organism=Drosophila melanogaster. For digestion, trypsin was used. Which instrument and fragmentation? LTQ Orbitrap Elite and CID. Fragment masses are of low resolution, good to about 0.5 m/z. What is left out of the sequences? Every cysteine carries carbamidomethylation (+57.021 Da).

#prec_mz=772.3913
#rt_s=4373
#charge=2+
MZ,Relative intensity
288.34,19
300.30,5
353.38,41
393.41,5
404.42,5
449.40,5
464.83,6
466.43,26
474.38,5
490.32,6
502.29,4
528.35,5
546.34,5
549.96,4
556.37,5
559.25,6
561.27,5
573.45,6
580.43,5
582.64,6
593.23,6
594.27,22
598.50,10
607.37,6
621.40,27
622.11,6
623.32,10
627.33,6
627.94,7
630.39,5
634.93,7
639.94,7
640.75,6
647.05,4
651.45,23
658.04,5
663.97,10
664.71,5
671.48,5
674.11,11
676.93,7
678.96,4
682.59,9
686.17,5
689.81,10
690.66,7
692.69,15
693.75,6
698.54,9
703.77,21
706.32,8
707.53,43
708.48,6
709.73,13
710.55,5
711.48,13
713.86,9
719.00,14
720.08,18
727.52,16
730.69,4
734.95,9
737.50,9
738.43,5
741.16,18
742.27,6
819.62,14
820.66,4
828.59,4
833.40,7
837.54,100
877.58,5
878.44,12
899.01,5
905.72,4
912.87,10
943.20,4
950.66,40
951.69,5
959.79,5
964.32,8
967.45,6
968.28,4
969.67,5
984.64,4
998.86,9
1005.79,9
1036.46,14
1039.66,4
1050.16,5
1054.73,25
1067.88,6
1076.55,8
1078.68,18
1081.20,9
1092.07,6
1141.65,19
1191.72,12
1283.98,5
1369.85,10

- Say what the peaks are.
  837.54,y7
707.53,b6
353.38,b3
950.66,y8
621.40,y5
466.43,b4
1054.73,b9
288.34,y2
1141.65,b10
1078.68,y9
1191.72,y10
1369.85,b12
708.48,b6 isotope
490.32,y4
951.69,y8 isotope
449.40,b4-NH3

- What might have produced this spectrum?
  (-17.03)-QLQLQISEMSDLR
Confidence: almost certain

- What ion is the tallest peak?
  It is y7 at m/z 837.54: the last 7 residues (SEMSDLR), charge 1+.

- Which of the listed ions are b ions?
  b3, b4, b6, b9, b10 and b12.

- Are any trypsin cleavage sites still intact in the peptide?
  None were missed.

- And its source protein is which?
  Protein timeless (tim, P49021), residues 716 to 728.